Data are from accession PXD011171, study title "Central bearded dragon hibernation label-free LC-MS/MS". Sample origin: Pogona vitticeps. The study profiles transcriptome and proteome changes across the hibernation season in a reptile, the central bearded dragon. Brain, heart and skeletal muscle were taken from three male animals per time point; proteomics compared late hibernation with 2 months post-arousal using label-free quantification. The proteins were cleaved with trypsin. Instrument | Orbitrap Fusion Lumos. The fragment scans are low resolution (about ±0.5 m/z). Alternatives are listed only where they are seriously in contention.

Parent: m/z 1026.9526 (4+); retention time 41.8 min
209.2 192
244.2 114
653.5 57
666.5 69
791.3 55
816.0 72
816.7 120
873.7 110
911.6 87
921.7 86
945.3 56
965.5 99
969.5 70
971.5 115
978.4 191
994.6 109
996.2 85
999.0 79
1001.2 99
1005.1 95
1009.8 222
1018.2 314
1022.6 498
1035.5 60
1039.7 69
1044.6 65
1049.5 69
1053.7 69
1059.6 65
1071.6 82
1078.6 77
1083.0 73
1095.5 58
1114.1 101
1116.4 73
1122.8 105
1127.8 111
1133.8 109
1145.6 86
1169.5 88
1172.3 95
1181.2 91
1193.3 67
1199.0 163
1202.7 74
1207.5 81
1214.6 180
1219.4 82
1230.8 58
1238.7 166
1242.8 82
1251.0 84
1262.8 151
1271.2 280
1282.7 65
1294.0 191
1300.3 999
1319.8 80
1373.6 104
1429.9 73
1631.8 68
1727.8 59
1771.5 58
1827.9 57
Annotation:
| m/z | ion |
|---|---|
| 1009.8 | y21²⁺ |
| 209.2 | b2 |
| 1214.6 | y12 |
| 1199.0 | y35³⁺ |
| 1262.8 | y26²⁺ |
| 971.5 | b9-H2O |
| 244.2 | y2 |
| 1127.8 | y11 |
| 1001.2 | b18²⁺ or y21-NH3²⁺ |
| 1181.2 | b22²⁺ |
| 911.6 | y9 |
| 1145.6 | b10 |
| 1219.4 | y25²⁺ |
| 1429.9 | y14 |
| 816.0 | y17²⁺ |
| 1039.7 | y31³⁺ |
| 1727.8 | y18-NH3 |
| 653.5 | y6 |
| 791.3 | b14²⁺ |
ID: AHSSESYLNRTGYDSGDC[Carbamidomethyl]SSSVNGGSSKSSEGNSPAQLPK
Certainty: 99%
Mods: carbamidomethylation on C18
Calculated monoisotopic mass: 4103.7999 Da
Error: -4.5 ppm
Cleavages seen: 15 of 39
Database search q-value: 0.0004
Protein: Zinc finger C2HC domain-containing protein 1A (ZC2HC1A, A0ABM5GBY0)
Position in protein: 256-295
Taxon: Pogona vitticeps
Order not fixed by the main ion series: A1-H2, S3-E5, S6-N9, T11-D14, G16-S19, S20-V22, G24-S26, S27-K28, S30-E31, G32-S34, P35-L38, P39-K40